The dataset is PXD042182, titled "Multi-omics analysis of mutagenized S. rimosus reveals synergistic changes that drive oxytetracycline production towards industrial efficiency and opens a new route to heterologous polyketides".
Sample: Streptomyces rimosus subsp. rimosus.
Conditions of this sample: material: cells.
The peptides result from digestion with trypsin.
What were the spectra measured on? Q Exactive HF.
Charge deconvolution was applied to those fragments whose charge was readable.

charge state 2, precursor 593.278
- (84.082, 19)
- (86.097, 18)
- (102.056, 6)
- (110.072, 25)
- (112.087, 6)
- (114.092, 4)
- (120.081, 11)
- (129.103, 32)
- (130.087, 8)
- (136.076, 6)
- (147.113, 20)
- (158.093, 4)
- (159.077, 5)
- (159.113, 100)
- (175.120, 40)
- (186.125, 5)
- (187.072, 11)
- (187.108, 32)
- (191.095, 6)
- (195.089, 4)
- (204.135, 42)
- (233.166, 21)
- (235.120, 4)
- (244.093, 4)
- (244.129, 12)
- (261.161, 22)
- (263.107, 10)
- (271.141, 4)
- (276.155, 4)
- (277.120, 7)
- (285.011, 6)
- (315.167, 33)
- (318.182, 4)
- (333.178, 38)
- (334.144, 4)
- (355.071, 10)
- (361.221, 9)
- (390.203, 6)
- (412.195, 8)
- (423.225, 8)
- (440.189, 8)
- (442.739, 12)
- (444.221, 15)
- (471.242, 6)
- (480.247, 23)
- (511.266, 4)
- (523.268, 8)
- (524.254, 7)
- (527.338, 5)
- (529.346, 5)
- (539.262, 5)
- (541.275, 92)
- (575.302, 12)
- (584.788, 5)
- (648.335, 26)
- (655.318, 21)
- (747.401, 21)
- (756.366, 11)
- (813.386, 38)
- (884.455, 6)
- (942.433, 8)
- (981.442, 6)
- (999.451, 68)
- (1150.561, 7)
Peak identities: y1 +R (175.120); y4 +PGD (444.221); y5 +P (541.275); y6 +N (655.318); y7 +T (756.366); y8 +G (813.386); y9 +E (942.433); y10 +G (999.451); b2 +SV (187.108); b3 +G (244.129); y1-NH3 (158.093); y5-H2O (523.268); y10-H2O (981.442); a2 (159.113); GT internal (159.077); GE internal (187.072); GEG internal (244.093); imm E (102.056); imm R-NH3 (112.087)
Likeliest peptide: SVGEGTNPPGDR, near certain
Calculated mass: 1184.5422 Da
Explained intensity: 47%
Measured neutral mass: 1184.541 Da
Residues whose order the peaks leave open: S1-V2, P9-D11